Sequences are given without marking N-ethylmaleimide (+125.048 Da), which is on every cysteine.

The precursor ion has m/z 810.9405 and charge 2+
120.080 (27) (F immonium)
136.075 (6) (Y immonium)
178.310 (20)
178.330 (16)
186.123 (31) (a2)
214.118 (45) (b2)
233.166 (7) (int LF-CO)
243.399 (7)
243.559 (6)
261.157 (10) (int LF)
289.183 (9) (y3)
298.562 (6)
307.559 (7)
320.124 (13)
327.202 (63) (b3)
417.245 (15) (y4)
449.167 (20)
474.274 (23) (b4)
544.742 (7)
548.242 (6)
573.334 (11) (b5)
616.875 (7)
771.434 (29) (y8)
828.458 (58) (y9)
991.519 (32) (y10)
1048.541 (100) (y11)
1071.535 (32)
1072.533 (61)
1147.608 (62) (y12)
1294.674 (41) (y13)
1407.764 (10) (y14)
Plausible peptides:
1. NVLFVGYGPSAVQAAK, probability 0.99
PTMs: none; Molecular formula: C75H117N19O21; Mass error: -0.4 ppm; Share of listed intensity explained: 74%; Bond coverage: 9 of 15; Protein: FAD/NAD(P)-binding domain-containing protein (FGENESH: predicted gene_6.139, A0A0K3CJL8); Protein positions: 3-18; Species: Rhodotorula toruloides

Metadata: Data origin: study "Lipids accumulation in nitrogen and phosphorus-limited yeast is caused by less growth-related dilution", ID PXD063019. The study's record names Yarrowia lipolytica and Rhodotorula toruloides. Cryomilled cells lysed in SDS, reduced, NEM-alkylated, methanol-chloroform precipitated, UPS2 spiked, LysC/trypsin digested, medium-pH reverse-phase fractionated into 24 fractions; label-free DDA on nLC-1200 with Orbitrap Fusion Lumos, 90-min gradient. The sample: strain: IFO0880; material: cells; method: label-free data-dependent acquisition, Orbitrap Fusion Lumos. The protease here was trypsin. Fragmentation was done with HCD.